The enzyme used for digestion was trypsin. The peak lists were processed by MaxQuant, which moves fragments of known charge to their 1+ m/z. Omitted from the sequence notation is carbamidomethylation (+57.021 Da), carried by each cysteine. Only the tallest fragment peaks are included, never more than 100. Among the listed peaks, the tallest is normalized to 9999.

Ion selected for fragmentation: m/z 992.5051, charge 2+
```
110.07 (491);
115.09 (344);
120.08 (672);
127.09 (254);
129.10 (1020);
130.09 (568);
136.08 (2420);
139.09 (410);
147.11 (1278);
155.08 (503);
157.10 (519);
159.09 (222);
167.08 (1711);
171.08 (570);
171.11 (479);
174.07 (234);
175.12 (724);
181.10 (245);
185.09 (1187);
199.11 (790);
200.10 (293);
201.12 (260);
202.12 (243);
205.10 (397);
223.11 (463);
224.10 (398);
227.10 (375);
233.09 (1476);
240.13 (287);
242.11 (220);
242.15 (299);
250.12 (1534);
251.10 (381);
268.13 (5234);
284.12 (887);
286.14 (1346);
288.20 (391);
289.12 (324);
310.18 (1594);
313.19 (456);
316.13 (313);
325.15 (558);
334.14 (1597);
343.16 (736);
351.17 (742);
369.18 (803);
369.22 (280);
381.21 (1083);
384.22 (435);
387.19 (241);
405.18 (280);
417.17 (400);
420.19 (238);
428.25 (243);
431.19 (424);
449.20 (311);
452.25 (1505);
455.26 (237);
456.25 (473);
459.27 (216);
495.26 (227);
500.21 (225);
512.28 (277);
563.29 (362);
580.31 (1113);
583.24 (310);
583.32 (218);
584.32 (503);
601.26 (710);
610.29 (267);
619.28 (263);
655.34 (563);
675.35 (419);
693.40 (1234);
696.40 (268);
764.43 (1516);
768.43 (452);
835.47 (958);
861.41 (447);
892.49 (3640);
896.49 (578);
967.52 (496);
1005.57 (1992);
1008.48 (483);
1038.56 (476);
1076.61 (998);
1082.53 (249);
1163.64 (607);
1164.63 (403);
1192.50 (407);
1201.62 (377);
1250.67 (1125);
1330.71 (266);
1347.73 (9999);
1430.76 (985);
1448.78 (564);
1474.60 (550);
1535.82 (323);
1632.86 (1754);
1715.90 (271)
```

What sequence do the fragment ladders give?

The neutral mass calculated from the precursor m/z 992.5051 and charge 2+ is 1982.996 Da.

y series | from C-terminus | start H2O + H+ (19.018):
y1 147.11: +128.09 = K
y2 310.18: +163.07 = Y
y3 381.21: +71.03 = A
y4 452.25: +71.04 = A
y5 580.31: +128.06 = Q
y6 693.40: +113.09 = L/I
y7 764.43: +71.03 = A
y8 835.47: +71.04 = A
y9 892.49: +57.02 = G
y10 1005.57: +113.08 = L/I
y11 1076.61: +71.04 = A
y12 1163.64: +87.03 = S
y13 1250.67: +87.03 = S
y14 1347.73: +97.06 = P
y15 1448.78: +101.05 = T
y17 1632.86: +184.08 = a gap that may be P + S (this step gives no order)
Last y -> MH+ (whole peptide): 351.14 = an unread stretch

The b series goes from the N-terminus, and its starting value is a proton (1.007):
b2 251.10: +250.09 = a gap that may be S + Y (this step gives no order)
b4 449.20: +198.10 = a gap that may be P + T (this step gives no order)

Between the cleavages of b 251.10 and y 1632.86, by the precursor mass: 101.05 = T
Between the cleavages of b 449.20 and y 1632.86, by the precursor mass: 97.05 = P
Between the cleavages of b 449.20 and y 1448.78, by the precursor mass: 87.03 = S

Combined: <gap 250.09>TPSTPSSALGAALQAAYK. These steps give only the mass of each gap. I and L are not distinguished.

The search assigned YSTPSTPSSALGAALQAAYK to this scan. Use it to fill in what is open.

250.09: YS, 250.095 by calculation
The peptide's calculated mass is 1982.995 Da.

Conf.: 99%
Assignments:
mz,ion
129.10,y1-H2O
130.09,y1-NH3
136.08,immonium Y
147.11,y1
157.10,int PS-CO
167.08,int PS-H2O
171.11,int LG
181.10,int TP-H2O
185.09,int PS
199.11,int TP
200.10,int QA
223.11,a2
233.09,b2-H2O
242.15,int LQ
251.10,b2
268.13,int STP-H2O
286.14,int STP
310.18,y2
313.19,int ALQ
334.14,b3-H2O
343.16,int PSSA
381.21,y3
384.22,int AALQ
387.19,int TPST
431.19,b4-H2O
449.20,b4
452.25,y4
456.25,int PSSAL
580.31,y5
619.28,b6-H2O
693.40,y6
764.43,y7
835.47,y8
892.49,y9
1005.57,y10
1076.61,y11
1163.64,y12
1250.67,y13
1330.71,y14-NH3
1347.73,y14
1430.76,y15-H2O
1448.78,y15
1632.86,y17
1715.90,y18-H2O